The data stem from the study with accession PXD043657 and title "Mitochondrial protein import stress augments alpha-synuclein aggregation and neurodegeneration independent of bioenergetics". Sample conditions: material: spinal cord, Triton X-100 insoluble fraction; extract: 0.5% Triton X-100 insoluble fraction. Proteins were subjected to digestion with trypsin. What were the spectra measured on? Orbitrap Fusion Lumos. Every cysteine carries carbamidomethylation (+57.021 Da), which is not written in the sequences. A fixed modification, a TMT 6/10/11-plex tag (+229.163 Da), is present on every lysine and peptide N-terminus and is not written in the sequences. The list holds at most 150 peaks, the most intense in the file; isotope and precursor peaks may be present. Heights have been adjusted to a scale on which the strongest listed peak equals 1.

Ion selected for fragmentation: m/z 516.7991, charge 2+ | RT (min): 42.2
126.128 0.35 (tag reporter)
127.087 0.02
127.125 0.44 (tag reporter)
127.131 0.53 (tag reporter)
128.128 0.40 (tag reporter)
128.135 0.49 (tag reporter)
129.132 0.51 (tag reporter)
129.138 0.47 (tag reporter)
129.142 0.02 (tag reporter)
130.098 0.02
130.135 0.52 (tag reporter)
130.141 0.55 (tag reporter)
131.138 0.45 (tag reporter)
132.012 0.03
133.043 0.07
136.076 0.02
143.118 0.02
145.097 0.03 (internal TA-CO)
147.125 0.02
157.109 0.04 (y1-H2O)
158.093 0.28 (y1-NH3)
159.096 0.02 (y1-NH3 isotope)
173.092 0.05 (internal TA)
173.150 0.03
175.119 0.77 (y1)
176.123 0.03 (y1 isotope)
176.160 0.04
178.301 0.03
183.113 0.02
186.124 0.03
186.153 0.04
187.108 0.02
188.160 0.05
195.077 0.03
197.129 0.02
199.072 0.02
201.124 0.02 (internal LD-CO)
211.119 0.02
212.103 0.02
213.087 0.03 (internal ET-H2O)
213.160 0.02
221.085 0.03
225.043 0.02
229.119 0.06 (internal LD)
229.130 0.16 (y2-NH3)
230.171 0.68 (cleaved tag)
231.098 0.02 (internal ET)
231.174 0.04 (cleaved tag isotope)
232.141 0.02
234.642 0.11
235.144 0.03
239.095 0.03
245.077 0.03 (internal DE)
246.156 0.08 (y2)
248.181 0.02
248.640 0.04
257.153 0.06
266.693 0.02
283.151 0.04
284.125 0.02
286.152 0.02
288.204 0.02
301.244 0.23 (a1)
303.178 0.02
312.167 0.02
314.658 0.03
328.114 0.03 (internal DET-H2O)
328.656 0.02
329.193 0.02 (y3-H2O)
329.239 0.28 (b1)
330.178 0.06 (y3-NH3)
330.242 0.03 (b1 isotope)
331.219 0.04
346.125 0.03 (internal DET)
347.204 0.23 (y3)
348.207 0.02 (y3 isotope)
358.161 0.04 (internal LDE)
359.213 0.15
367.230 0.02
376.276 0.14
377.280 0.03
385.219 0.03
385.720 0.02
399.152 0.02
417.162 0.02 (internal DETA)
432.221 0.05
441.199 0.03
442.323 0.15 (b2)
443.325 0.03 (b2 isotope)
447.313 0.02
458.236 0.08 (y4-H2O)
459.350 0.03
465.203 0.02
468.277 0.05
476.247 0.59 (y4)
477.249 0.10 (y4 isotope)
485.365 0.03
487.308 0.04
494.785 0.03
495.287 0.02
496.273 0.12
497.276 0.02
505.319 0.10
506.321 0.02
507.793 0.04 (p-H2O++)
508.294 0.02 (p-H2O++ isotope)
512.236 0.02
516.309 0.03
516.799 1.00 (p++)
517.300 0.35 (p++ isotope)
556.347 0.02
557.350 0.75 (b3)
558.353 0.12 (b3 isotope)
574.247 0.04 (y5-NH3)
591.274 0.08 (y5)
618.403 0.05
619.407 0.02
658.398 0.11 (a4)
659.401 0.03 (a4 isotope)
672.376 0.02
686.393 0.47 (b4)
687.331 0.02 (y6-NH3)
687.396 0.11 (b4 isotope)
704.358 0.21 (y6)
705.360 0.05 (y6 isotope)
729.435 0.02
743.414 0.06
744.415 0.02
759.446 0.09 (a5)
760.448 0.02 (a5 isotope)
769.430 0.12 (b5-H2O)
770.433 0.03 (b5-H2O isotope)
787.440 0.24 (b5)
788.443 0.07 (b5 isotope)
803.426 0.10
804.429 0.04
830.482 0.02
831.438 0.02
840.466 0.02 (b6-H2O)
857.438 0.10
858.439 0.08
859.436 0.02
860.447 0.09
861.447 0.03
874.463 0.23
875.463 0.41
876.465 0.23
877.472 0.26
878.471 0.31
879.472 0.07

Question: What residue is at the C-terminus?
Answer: R (arginine).

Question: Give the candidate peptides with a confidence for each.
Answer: VLDETAR
Conf.: almost certain, 99%
Competing matches: nothing close

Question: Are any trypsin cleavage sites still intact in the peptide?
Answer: No.

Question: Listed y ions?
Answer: y1, y2, y3, y4, y5 and y6.

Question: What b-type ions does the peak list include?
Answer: b1, b2, b3, b4 and b5.